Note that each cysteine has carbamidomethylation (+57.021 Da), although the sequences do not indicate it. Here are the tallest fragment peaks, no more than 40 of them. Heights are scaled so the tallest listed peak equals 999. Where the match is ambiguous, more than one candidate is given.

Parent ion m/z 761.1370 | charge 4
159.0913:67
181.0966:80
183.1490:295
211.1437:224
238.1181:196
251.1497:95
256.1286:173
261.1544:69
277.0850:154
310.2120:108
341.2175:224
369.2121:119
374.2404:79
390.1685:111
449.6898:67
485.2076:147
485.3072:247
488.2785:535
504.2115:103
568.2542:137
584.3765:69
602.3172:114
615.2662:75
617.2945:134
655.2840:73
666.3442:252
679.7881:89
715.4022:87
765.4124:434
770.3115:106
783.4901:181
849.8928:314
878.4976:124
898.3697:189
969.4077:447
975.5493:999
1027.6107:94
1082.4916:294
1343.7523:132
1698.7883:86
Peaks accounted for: 261.1544 y2 +NK, 374.2404 y3 +L, 666.3442 y5 +YE, 765.4124 y6 +V, 878.4976 y7 +I, 975.5493 y8 +P, 488.2785 y8++, 1343.7523 y12, 251.1497 b2 +HL, 568.2542 b5 +EGM, 655.2840 b6 +S, 770.3115 b7 +D, 898.3697 b8 +Q, 449.6898 b8++, 969.4077 b9 +A, 485.2076 b9++, 1082.4916 b10 +I, 615.2662 b11++ +M[Oxidation], 679.7881 b12++ +E, 1698.7883 b15 +LNL, 849.8928 b15++, 183.1490 int(LP-CO), 211.1437 int(LP), 238.1181 int(PTG-H2O), 256.1286 int(PTG), 277.0850 int(M[Oxidation]E), 310.2120 int(PIV), 341.2175 int(LNL), 369.2121 int(LPTG), 390.1685 int(IM[Oxidation]E), 504.2115 int(M[Oxidation]ELN), 602.3172 int(PIVYE), 715.4022 int(PIVYEL)
First choice: HLEGMSDQAIM[Oxidation]ELNLPTGIPIVYELNK
Probability: 0.99
Molecular formula: C134H217N33O43S2; Share of listed intensity explained: 88%; Bonds covered: 16 of 26; Observed mass: 3040.519 Da; Residues whose order the peaks leave open: H1-L2, E3-M5, L13-L15, P16-I19, Y23-E24, N26-K27

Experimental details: Sample origin: Homo sapiens. The proteins underwent trypsin digestion. MS2 fragmentation method: HCD.